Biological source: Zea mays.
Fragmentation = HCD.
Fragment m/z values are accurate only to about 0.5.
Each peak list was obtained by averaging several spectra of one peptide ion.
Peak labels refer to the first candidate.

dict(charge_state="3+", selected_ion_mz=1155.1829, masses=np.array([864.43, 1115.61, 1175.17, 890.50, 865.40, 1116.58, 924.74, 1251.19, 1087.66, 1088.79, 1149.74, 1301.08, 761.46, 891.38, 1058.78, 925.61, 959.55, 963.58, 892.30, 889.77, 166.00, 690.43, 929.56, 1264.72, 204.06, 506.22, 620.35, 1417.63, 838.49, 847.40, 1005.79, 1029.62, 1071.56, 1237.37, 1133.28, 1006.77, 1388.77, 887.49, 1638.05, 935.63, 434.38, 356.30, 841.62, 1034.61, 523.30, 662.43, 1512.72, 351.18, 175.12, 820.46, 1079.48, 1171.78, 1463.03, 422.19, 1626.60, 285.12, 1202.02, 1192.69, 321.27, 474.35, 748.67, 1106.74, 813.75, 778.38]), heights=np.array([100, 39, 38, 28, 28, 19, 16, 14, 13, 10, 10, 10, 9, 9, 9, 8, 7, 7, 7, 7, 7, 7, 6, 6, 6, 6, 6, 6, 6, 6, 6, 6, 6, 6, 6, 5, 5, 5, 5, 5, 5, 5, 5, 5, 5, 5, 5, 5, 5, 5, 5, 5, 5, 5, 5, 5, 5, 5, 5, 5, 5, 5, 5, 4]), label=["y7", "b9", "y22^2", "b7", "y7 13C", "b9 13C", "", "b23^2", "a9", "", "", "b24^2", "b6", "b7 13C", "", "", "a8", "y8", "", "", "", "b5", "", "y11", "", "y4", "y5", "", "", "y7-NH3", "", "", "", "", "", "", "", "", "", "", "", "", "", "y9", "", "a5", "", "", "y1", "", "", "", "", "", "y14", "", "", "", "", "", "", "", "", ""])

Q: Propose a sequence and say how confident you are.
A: YREQIAEPQPPGSIAAEDSC(+57.02)DDAVPFNDESR (confidence 99%)

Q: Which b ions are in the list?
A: b5, b6, b7, b9, b23 and b24.

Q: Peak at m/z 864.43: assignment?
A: Peak m/z 864.43 -> y7: the last 7 residues (PFNDESR), charge 1+.

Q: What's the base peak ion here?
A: m/z: 864.43 | Ion: y7 | Description: the last 7 residues (PFNDESR), charge 1+